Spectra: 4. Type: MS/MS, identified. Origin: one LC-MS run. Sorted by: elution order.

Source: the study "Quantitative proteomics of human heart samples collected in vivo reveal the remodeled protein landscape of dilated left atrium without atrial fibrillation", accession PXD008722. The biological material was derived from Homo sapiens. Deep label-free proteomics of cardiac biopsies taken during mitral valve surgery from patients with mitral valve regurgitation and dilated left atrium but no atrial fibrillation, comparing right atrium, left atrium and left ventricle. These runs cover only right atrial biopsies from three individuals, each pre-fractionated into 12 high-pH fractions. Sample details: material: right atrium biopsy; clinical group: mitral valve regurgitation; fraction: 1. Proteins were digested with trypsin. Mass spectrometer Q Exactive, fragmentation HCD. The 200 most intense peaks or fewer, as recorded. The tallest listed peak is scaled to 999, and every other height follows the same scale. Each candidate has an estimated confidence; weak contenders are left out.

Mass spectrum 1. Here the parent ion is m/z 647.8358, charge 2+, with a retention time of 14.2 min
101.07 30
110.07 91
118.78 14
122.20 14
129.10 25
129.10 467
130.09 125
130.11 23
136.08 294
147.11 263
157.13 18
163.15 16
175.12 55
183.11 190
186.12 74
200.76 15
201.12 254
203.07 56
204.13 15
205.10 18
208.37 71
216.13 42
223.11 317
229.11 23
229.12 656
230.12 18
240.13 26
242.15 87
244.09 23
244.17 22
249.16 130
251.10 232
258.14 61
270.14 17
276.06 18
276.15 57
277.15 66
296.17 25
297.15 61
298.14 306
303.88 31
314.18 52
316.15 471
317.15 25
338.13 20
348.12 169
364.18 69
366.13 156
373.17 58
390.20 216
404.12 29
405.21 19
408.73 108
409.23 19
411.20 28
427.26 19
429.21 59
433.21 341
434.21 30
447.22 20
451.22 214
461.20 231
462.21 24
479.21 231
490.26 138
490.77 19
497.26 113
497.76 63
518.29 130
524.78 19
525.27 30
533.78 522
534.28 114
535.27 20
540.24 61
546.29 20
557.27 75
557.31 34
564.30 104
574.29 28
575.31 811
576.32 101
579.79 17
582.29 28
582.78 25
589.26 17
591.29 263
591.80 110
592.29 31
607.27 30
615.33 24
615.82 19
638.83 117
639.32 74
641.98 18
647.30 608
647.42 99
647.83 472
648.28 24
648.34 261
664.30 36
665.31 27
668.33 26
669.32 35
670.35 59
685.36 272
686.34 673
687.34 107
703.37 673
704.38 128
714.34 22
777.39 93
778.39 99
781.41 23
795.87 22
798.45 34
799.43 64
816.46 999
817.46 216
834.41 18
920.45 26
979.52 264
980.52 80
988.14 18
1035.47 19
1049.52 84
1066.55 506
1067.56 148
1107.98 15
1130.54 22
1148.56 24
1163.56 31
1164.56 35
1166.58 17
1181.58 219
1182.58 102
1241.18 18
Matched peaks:
mz,ion
147.11,y1 +K
276.15,y2 +E
390.20,y3 +N
518.29,y4 +K
575.31,y5 +G
703.37,y6 +Q
816.46,y7 +I
408.73,y7++
979.52,y8 +Y
490.26,y8++
1066.55,y9 +S
533.78,y9++
1181.58,y10 +N[Deamidated]
591.29,y10++
229.12,b2 +LN[Deamidated]
316.15,b3 +S
479.21,b4 +Y
1148.56,b10
129.10,y1-H2O
130.09,y1-NH3
258.14,y2-H2O
373.17,y3-NH3
557.31,y5-H2O
685.36,y6-H2O
686.34,y6-NH3
798.45,y7-H2O
799.43,y7-NH3
1049.52,y9-NH3
524.78,y9-H2O++
1163.56,y10-H2O
1164.56,y10-NH3
582.29,y10-H2O++
582.78,y10-NH3++
298.14,b3-H2O
461.20,b4-H2O
574.29,b5-H2O
1130.54,b10-H2O
201.12,a2
451.22,a4
638.83,prec-H2O++
639.32,prec-NH3++
647.83,prec++
186.12,int GK
203.07,int N[Deamidated]S
223.11,int SY-CO
242.15,int IQ
244.09,int NE
249.16,int YI-CO
251.10,int SY
277.15,int YI
314.18,int QGK
348.12,int N[Deamidated]SY-H2O
364.18,int SYI
366.13,int N[Deamidated]SY
405.21,int YIQ
427.26,int IQGK
429.21,int GKNE
101.07,imm. Q
136.08,imm. Y
130.11,y1-H2O M+1
230.12,b2 M+1
317.15,b3 M+1
409.23,y7++ M+1
462.21,b4-H2O M+1
490.77,y8++ M+1
534.28,y9++ M+1
576.32,y5 M+1
591.80,y10++ M+1
592.29,y10++ M+2
648.34,prec++ M+1
687.34,y6-NH3 M+1
704.38,y6 M+1
817.46,y7 M+1
980.52,y8 M+1
1067.56,y9 M+1
1182.58,y10 M+1
Candidate sequences:
1. LN[Deamidated]SYIQGKNEK [99%]
PTMs: deamidation on N2; Share of listed intensity explained: 81%; Cleavages seen: 10 of 10; Neutral mass: 1293.657 Da

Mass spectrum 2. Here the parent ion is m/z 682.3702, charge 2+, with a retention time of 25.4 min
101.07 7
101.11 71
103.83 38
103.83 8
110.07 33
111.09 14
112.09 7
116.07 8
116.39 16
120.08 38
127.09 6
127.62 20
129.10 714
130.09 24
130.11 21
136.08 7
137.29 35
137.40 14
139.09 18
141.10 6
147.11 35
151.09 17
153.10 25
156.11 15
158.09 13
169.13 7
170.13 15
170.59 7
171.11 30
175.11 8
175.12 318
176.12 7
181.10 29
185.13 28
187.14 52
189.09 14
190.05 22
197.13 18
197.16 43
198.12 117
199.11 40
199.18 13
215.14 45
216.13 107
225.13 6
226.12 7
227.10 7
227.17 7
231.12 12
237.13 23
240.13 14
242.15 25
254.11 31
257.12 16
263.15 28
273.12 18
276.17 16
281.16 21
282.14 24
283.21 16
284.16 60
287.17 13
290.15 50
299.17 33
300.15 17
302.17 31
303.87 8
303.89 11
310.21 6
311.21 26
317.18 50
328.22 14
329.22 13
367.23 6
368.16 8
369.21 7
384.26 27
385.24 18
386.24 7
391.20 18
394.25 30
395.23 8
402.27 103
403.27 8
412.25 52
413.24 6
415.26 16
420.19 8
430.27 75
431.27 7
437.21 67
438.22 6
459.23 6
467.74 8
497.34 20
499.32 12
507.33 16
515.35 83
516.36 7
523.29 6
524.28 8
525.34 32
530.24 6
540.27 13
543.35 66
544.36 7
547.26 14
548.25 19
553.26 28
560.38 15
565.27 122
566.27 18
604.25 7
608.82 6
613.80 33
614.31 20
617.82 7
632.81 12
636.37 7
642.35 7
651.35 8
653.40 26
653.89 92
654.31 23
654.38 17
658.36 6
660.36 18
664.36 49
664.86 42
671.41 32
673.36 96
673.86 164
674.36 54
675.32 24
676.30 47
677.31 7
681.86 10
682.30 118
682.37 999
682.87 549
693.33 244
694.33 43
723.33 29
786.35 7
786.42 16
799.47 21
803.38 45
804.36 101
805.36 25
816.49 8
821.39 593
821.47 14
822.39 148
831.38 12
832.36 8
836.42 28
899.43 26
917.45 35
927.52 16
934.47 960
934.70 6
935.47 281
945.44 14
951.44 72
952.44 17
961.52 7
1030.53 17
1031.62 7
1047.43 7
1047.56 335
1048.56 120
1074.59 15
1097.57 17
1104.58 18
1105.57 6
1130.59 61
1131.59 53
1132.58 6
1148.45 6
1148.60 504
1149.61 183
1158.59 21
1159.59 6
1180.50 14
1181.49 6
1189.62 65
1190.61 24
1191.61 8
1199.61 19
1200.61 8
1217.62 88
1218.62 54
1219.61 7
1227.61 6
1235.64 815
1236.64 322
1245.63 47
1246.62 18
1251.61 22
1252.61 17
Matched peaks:
mz,ion
175.12,y1 +R
290.15,y2 +N[Deamidated]
437.21,y3 +F
565.27,y4 +Q
693.33,y5 +Q
821.39,y6 +Q
934.47,y7 +L
467.74,y7++
1047.56,y8 +I
524.28,y8++
1148.60,y9 +T
1235.64,y10 +S
216.13,b2 +KS
317.18,b3 +T
430.27,b4 +I
543.35,b5 +L
671.41,b6 +Q
799.47,b7 +Q
927.52,b8 +Q
1074.59,b9 +F
1189.62,b10 +N[Deamidated]
158.09,y1-NH3
273.12,y2-NH3
420.19,y3-NH3
547.26,y4-H2O
548.25,y4-NH3
676.30,y5-NH3
804.36,y6-NH3
917.45,y7-NH3
459.23,y7-NH3++
1030.53,y8-NH3
1130.59,y9-H2O
1217.62,y10-H2O
198.12,b2-H2O
199.11,b2-NH3
299.17,b3-H2O
300.15,b3-NH3
412.25,b4-H2O
413.24,b4-NH3
525.34,b5-H2O
653.40,b6-H2O
654.38,b6-NH3
101.11,a1
402.27,a4
515.35,a5
673.36,prec-H2O++
673.86,prec-NH3++
682.37,prec++
187.14,int TI-CO
189.09,int ST
197.13,int TI-H2O
199.18,int IL-CO
215.14,int TI
227.17,int IL
242.15,int LQ
257.12,int QQ
284.16,int STI-H2O
302.17,int STI
310.21,int TIL-H2O
328.22,int TIL
415.26,int STIL
101.07,imm. Q
112.09,imm. R-NH3
120.08,imm. F
176.12,y1 M+1
403.27,a4 M+1
431.27,b4 M+1
438.22,y3 M+1
516.36,a5 M+1
544.36,b5 M+1
566.27,y4 M+1
674.36,prec-NH3++ M+1
677.31,y5-NH3 M+1
682.87,prec++ M+1
694.33,y5 M+1
805.36,y6-NH3 M+1
822.39,y6 M+1
935.47,y7 M+1
1048.56,y8 M+1
1131.59,y9-H2O M+1
1132.58,y9-H2O M+2
1149.61,y9 M+1
1190.61,b10 M+1
1191.61,b10 M+2
1218.62,y10-H2O M+1
1236.64,y10 M+1
Candidate sequences:
1. KSTILQQQFN[Deamidated]R [99%]
PTMs: deamidation on N10; Share of listed intensity explained: 76%; Cleavages seen: 10 of 10; Neutral mass: 1362.726 Da

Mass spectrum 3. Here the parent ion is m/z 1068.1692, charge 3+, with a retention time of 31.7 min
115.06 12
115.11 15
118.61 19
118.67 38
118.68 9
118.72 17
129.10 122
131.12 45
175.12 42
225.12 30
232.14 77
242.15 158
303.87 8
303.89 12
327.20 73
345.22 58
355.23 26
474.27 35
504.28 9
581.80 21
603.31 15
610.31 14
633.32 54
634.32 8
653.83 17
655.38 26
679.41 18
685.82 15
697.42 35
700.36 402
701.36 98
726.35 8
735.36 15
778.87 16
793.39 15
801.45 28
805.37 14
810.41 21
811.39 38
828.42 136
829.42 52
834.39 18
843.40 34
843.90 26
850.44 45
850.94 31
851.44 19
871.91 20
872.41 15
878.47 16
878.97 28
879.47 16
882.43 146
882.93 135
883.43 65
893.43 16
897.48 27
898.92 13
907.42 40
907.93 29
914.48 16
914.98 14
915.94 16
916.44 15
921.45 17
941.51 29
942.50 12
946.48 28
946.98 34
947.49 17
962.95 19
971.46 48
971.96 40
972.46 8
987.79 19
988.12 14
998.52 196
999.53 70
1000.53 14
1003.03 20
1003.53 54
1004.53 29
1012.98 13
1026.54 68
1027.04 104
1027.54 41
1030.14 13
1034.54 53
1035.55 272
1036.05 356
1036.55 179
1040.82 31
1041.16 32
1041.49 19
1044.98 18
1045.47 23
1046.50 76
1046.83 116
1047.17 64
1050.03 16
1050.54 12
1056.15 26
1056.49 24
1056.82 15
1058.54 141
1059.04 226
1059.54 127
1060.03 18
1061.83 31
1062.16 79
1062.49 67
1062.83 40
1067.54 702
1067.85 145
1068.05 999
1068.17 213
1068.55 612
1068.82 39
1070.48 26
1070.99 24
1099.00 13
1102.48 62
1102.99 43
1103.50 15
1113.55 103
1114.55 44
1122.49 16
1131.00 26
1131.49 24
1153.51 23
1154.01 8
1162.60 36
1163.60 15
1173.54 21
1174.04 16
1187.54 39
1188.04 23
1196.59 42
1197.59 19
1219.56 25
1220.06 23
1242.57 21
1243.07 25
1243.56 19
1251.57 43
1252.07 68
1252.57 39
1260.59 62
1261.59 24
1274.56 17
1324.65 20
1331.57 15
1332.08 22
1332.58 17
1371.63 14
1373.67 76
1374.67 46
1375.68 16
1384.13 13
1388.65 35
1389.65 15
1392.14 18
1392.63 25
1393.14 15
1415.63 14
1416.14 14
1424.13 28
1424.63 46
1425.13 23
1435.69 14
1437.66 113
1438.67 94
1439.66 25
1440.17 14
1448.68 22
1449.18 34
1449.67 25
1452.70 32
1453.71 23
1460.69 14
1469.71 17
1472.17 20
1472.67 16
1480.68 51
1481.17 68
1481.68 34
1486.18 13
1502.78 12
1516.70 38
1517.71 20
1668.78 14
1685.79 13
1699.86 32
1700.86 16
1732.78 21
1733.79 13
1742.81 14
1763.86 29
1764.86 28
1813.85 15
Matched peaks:
mz,ion
175.12,y1 +R
232.14,y2 +G
345.22,y3 +I
474.27,y4 +E
603.31,y5 +E
700.36,y6 +P
828.42,y7 +Q
941.51,y8 +I
998.52,y9 +G
1113.55,y10 +N[Deamidated]
1260.59,y11 +M[Oxidation]
1388.65,y12 +Q
1516.70,y14 +GA
1732.78,y16 +SE
1331.57,y24++
1424.13,y26++ +GK
1480.68,y27++ +L
1030.14,y28+++ +Q
242.15,b2 +IQ
355.23,b3 +L
655.38,b6 +GKD
897.48,b8 +NQ
1034.54,b9 +H
1162.60,b10 +Q
581.80,b10++
610.31,b11++ +G
653.83,b12++ +S
1469.71,b13 +Y
735.36,b13++
778.87,b14++ +S
1685.79,b15 +E
843.40,b15++
1742.81,b16 +G
871.91,b16++
1813.85,b17 +A
907.42,b17++
971.46,b18++ +Q
1044.98,b19++ +M[Oxidation]
1102.48,b20++ +N[Deamidated]
1131.00,b21++ +G
1187.54,b22++ +I
1251.57,b23++ +Q
810.41,y7-H2O
811.39,y7-NH3
1196.59,y11-CH4SO
1242.57,y11-H2O
1324.65,y12-CH4SO
1371.63,y12-NH3
685.82,y12-H2O++
1452.70,y14-CH4SO
1668.78,y16-CH4SO
1392.14,y26-CH4SO++
1415.63,y26-NH3++
1448.68,y27-CH4SO++
1472.17,y27-NH3++
225.12,b2-NH3
726.35,b13-H2O++
834.39,b15-H2O++
898.92,b17-NH3++
962.95,b18-NH3++
1122.49,b21-NH3++
1046.50,prec-CH4SO+++
1061.83,prec-H2O+++
1062.16,prec-NH3+++
701.36,y6 M+1
829.42,y7 M+1
843.90,b15++ M+1
872.41,b16++ M+1
907.93,b17++ M+1
971.96,b18++ M+1
972.46,b18++ M+2
999.53,y9 M+1
1000.53,y9 M+2
1035.55,b9 M+1
1036.55,b9 M+2
1045.47,b19++ M+1
1046.83,prec-CH4SO+++ M+1
1047.17,prec-CH4SO+++ M+2
1062.49,prec-NH3+++ M+1
1062.83,prec-NH3+++ M+2
1102.99,b20++ M+1
1103.50,b20++ M+2
1114.55,y10 M+1
1131.49,b21++ M+1
1163.60,b10 M+1
1188.04,b22++ M+1
1197.59,y11-CH4SO M+1
1252.07,b23++ M+1
1252.57,b23++ M+2
1261.59,y11 M+1
1332.08,y24++ M+1
1332.58,y24++ M+2
1389.65,y12 M+1
1392.63,y26-CH4SO++ M+1
1393.14,y26-CH4SO++ M+2
1416.14,y26-NH3++ M+1
1424.63,y26++ M+1
1425.13,y26++ M+2
1449.18,y27-CH4SO++ M+1
1449.67,y27-CH4SO++ M+2
1453.71,y14-CH4SO M+1
1472.67,y27-NH3++ M+1
1481.17,y27++ M+1
1481.68,y27++ M+2
1517.71,y14 M+1
1733.79,y16 M+1
Candidate sequences:
1. IQLGKDNQHQGSYSEGAQM[Oxidation]N[Deamidated]GIQPEEIGR isolated at M+1 [90%]
PTMs: oxidation on M19 and deamidation on N20; Share of listed intensity explained: 43%; Cleavages seen: 26 of 28; Neutral mass: 3201.486 Da (M+1 peak)

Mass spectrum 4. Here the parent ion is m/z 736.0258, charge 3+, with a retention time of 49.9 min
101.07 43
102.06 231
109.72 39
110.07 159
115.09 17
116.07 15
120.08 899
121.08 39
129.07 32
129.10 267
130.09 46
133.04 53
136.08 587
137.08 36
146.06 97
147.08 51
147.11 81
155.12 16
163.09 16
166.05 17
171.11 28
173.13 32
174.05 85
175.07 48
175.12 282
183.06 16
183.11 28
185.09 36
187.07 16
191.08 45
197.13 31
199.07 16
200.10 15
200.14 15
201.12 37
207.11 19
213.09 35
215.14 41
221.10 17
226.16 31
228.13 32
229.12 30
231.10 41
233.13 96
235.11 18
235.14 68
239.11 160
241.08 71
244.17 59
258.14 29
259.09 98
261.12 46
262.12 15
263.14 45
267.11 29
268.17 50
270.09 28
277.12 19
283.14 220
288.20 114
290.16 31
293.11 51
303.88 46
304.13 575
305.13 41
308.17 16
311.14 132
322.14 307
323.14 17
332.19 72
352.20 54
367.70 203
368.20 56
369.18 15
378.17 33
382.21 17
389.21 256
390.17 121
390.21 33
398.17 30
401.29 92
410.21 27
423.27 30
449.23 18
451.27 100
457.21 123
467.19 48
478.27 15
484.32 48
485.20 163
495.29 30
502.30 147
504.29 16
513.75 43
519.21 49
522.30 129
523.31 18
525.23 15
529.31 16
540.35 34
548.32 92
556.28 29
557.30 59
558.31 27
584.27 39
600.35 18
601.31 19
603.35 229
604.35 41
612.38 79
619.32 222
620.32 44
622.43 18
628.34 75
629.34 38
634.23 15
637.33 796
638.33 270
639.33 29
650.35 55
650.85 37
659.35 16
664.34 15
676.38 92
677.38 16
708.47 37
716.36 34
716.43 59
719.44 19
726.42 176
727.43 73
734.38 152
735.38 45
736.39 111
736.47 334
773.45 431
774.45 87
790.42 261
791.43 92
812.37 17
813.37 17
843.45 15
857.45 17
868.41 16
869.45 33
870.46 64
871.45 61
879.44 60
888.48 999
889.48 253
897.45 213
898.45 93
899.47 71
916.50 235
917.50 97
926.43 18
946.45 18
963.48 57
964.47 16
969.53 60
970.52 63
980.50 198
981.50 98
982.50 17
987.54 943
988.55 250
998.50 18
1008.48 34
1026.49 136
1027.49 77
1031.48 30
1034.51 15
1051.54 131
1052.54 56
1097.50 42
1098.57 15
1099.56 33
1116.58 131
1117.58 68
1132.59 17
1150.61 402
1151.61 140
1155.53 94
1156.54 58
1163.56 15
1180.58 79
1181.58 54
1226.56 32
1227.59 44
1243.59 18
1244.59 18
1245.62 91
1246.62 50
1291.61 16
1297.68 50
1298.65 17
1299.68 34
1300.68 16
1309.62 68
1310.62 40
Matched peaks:
mz,ion
175.12,y1 +R
288.20,y2 +L
401.29,y3 +L
548.32,y4 +M[Oxidation]
676.38,y5 +Q
790.42,y6 +N
980.50,y7 +W[Trp->Kynurenin]
1051.54,y8 +A
1180.58,y9 +E
1309.62,y10 +E
239.11,b2 +HT
352.20,b3 +L
451.27,b4 +V
522.30,b5 +A
637.33,b6 +D
734.38,b7 +P
367.70,b7++
897.45,b8 +Y
449.23,b8++
1026.49,b9 +E
513.75,b9++
1155.53,b10 +E
1226.56,b11 +A
484.32,y4-CH4SO
612.38,y5-CH4SO
726.42,y6-CH4SO
916.50,y7-CH4SO
963.48,y7-NH3
1034.51,y8-NH3
1116.58,y9-CH4SO
1163.56,y9-NH3
1245.62,y10-CH4SO
1291.61,y10-H2O
221.10,b2-H2O
504.29,b5-H2O
619.32,b6-H2O
879.44,b8-H2O
1008.48,b9-H2O
423.27,a4
869.45,a8
998.50,a9
390.17,int PYE
519.21,int PYEE
101.07,imm. Q
102.06,imm. E
110.07,imm. H
136.08,imm. Y
137.08,imm. Y M+1
368.20,b7++ M+1
523.31,b5 M+1
620.32,b6-H2O M+1
638.33,b6 M+1
639.33,b6 M+2
677.38,y5 M+1
727.43,y6-CH4SO M+1
735.38,b7 M+1
791.43,y6 M+1
898.45,b8 M+1
917.50,y7-CH4SO M+1
964.47,y7-NH3 M+1
981.50,y7 M+1
982.50,y7 M+2
1027.49,b9 M+1
1052.54,y8 M+1
1117.58,y9-CH4SO M+1
1156.54,b10 M+1
1181.58,y9 M+1
1246.62,y10-CH4SO M+1
1310.62,y10 M+1
Candidate sequences:
1. HTLVADPYEEAW[Trp->Kynurenin]NQM[Oxidation]LLR [90%]
PTMs: oxidation to kynurenine on W12 and oxidation on M15; Share of listed intensity explained: 40%; Cleavages seen: 16 of 17; Neutral mass: 2205.056 Da